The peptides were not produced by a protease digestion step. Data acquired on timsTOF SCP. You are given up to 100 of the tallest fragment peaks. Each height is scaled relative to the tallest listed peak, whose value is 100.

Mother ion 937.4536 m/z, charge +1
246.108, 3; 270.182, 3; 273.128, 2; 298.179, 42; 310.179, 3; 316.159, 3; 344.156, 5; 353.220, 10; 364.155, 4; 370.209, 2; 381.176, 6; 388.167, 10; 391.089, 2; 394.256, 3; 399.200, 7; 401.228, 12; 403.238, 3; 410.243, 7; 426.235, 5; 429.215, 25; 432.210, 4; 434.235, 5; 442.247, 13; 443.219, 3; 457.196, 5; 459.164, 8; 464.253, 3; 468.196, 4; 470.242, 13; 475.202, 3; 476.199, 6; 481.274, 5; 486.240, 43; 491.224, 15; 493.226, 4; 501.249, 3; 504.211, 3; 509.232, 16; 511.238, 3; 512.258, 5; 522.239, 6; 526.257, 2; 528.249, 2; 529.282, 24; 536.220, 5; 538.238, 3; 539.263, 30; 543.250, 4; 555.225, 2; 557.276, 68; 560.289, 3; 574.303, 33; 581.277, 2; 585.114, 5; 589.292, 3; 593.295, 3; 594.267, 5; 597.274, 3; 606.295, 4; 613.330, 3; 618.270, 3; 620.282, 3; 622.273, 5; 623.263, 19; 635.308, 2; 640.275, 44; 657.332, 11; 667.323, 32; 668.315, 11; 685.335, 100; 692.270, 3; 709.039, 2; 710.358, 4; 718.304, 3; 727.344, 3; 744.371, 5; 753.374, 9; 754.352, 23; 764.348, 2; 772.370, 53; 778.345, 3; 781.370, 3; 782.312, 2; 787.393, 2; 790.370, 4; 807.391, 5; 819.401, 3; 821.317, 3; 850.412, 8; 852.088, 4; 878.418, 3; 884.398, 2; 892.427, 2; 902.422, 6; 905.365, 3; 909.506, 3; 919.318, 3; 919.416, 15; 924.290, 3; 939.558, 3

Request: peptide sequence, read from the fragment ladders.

The precursor's neutral mass is 936.446 Da, given m/z 937.4536 and charge 1+.

The y-ion series, read from the C-terminus, with a start of 19.018 (water plus a proton):
y ion 381.176: +362.158 = a gap, left open
y ion 509.232: +128.056 = a gap (could be Q, or A + G, in either order)
y ion 640.275: +131.043 = M
y ion 753.374: +113.099 = L/I
y ion 850.412: +97.038 = P
Gap between the last y ion and the whole peptide (MH+): 87.04 = S

The b ions, taken from the N-terminus, build up from a proton (1.007):
b ion 298.179: +297.172 = a gap, left open
b ion 429.215: +131.036 = M
b ion 486.240: +57.025 = G
b ion 557.276: +71.036 = A
b ion 685.335: +128.059 = Q
b ion 772.370: +87.035 = S
Remainder from the last b ion to MH+ minus water: 147.07 = F

For the matched peptide, SPLMGAQSF, the calculated mass is 936.438 Da. The steps do not tell L from I, so the letters chosen there are not shown by the ladders.

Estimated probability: 99%
Ion assignments: [(381.176, "y3"), (509.232, "y5"), (640.275, "y6"), (753.374, "y7"), (850.412, "y8"), (298.179, "b3"), (429.215, "b4"), (486.240, "b5"), (557.276, "b6"), (685.335, "b7"), (772.370, "b8"), (491.224, "y5-H2O"), (622.273, "y6-H2O"), (623.263, "y6-NH3"), (539.263, "b6-H2O"), (667.323, "b7-H2O"), (668.315, "b7-NH3"), (754.352, "b8-H2O"), (270.182, "a3"), (401.228, "a4"), (529.282, "a6"), (657.332, "a7"), (744.371, "a8"), (919.416, "prec-H2O"), (344.156, "int GAQS"), (388.167, "int MGAQ"), (399.200, "int PLMG"), (470.242, "int PLMGA")]